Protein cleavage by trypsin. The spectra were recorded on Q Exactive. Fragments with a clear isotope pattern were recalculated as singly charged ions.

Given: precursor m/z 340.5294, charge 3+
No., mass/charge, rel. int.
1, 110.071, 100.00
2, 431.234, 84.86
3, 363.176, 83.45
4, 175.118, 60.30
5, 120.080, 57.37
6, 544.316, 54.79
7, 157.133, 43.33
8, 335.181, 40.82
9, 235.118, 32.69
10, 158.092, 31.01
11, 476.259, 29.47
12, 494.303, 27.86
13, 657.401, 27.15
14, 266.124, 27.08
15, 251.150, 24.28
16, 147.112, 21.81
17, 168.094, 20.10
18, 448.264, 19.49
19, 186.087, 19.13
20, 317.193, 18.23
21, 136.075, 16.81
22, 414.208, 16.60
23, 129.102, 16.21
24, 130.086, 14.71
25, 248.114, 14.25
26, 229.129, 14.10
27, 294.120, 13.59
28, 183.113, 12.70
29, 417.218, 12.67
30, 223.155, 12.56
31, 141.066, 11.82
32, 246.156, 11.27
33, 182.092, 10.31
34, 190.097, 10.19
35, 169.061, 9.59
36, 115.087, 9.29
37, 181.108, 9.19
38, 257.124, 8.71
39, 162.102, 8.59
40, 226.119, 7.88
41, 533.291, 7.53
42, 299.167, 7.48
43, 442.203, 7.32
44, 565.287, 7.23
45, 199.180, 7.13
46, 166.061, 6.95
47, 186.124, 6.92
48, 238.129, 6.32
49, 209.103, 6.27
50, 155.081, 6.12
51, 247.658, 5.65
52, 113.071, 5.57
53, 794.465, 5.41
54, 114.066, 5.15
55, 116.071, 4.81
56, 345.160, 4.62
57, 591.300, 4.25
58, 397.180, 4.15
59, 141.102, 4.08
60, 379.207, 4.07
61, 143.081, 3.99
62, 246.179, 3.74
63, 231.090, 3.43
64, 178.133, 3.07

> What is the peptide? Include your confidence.
PGAHLINAAR
Assignment confidence: 99%
Alternative assignments: none

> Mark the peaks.
175.118 (y1 +R), 246.156 (y2 +A), 317.193 (y3 +A), 431.234 (y4 +N), 544.316 (y5 +I), 657.401 (y6 +L), 794.465 (y7 +H), 155.081 (b2 +PG), 226.119 (b3 +A), 363.176 (b4 +H), 182.092 (b4++), 476.259 (b5 +L), 158.092 (y1-NH3), 229.129 (y2-NH3), 414.208 (y4-NH3), 379.207 (b8-NH3++), 335.181 (a4), 448.264 (a5), 115.087 (int(AA-CO)), 143.081 (int(AA)), 181.108 (int(AH-CO)), 186.087 (int(NA)), 209.103 (int(AH)), 223.155 (int(HL-CO)), 251.150 (int(HL)), 257.124 (int(NAA)), 266.124 (int(GAH)), 110.071 (imm. H)

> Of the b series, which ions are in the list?
b2, b3, b4 and b5.

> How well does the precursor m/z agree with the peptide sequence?
m/z calculated: 340.5297. Resulting error: -0.8 ppm.

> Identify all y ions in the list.
y1, y2, y3, y4, y5, y6 and y7.